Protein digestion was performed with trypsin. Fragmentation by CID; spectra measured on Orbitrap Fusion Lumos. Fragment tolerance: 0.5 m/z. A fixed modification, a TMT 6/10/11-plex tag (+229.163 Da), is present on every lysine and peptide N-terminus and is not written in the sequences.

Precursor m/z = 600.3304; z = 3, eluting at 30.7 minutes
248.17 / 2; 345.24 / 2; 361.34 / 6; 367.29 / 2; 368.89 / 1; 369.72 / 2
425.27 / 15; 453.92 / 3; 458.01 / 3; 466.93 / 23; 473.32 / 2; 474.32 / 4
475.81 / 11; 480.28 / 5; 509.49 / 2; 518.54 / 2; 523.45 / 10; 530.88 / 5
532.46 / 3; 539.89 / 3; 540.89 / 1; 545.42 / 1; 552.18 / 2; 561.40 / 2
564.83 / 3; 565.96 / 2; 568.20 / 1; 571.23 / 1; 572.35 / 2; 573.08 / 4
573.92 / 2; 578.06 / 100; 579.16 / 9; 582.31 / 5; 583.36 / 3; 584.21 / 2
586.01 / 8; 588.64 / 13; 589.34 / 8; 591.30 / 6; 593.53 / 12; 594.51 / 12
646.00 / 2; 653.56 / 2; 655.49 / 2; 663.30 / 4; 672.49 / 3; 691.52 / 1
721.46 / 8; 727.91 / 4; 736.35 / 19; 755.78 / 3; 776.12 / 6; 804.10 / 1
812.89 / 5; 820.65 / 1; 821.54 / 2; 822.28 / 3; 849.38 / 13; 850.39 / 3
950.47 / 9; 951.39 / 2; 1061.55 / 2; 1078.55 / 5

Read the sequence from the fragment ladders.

The neutral mass of the precursor (m/z 600.3304, 3+) is 1797.969 Da.

The y-ion series, read from the C-terminus, with a start of 19.018 (water plus a proton):
y ion 474.32: +455.30 = a gap that this step does not resolve
y ion 589.34: +115.02 = D
y ion 736.35: +147.01 = possibly F, or M(+15.99)
y ion 849.38: +113.03 = L/I
y ion 950.47: +101.09 = T
y ion 1078.55: +128.08 = Q
Delta (MH+ - last y): 720.43 = a gap that this step does not resolve

b ions: N-terminus first, starting mass one proton (1.007):
b1 367.29: +366.28 = H with the terminal +229.16
b2 480.28: +112.99 = L/I
b3 593.53: +113.25 = L/I
b4 721.46: +127.93 = Q

Sequence with mass gaps: HLLQQTL[gap 147.01]D[gap 455.30]. L is written for L/I.

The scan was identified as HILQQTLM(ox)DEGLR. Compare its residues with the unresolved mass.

M(ox) weighs 147.035, for the gap of 147.01.
EGLR weighs 455.249, for the gap of 455.30.
Whole peptide: calculated 1797.961 Da, measured 1797.969.

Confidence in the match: 0.99
Assigned peaks:
361.34 b4++
367.29 b1
425.27 y7++ or b5++
466.93 b6-H2O++ or y8-H2O++
474.32 y4
475.81 b6++ or y8++
480.28 b2
523.45 b7-H2O++
532.46 b7++
539.89 y9++
589.34 y5
593.53 b3
594.51 parent-H2O+++
663.30 b9++
721.46 b4
727.91 b10++
736.35 y6
812.89 b12++
821.54 a5
849.38 y7
850.39 y7 isotope
950.47 y8
951.39 y8 isotope
1078.55 y9